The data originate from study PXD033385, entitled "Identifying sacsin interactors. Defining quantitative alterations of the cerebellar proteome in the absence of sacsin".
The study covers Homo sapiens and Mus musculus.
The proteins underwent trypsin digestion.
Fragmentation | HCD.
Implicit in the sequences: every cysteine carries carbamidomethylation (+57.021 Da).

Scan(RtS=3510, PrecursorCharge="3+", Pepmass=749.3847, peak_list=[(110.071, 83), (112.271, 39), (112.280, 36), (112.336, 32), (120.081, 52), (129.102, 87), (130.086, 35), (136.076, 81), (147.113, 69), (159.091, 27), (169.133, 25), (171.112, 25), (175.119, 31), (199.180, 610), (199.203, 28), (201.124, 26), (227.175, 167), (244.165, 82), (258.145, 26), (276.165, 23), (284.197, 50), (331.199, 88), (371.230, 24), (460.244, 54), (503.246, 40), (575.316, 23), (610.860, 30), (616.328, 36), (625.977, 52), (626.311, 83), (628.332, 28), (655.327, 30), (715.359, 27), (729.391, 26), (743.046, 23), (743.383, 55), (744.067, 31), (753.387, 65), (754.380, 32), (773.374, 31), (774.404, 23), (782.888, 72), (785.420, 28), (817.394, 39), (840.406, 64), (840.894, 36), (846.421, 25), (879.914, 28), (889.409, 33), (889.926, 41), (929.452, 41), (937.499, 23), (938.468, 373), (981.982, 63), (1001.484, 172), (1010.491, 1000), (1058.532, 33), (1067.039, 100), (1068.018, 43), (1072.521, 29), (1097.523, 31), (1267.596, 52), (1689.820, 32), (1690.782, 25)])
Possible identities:
1) LIGSPVDLTYRYDHLGDSPK | 0.99
PTMs: none
Chemical formula: C101H156N26O32
Mass error: -2.5 ppm
Protein match: NADH-ubiquinone oxidoreductase 75 kDa subunit, mitochondrial (Ndufs1, Q91VD9)
Residues: 431-450
Precursor neutral mass: 2245.132 Da
Peptide ends: one end was not made by the enzyme
Order taken from the database: P5-V6, L8-D13, G16-D17
Ions assigned: y1 at 147.113, y2 at 244.165, y3 at 331.199, y5 at 503.246, y6 at 616.328, y7 at 753.387, y13++ at 782.888, y14++ at 840.406, y16++ at 938.468, y17++ at 981.982, y18++ at 1010.491, y19++ at 1067.039, b2 at 227.175, b3 at 284.197, b4 at 371.230, y1-H2O at 129.102, y1-NH3 at 130.086, y16-H2O++ at 929.452, y18-H2O++ at 1001.484, y19-NH3++ at 1058.532, a2 at 199.180, precursor-H2O+++ at 743.383, int(IG) at 171.112, int(IGS) at 258.145, H immonium at 110.071, Y immonium at 136.076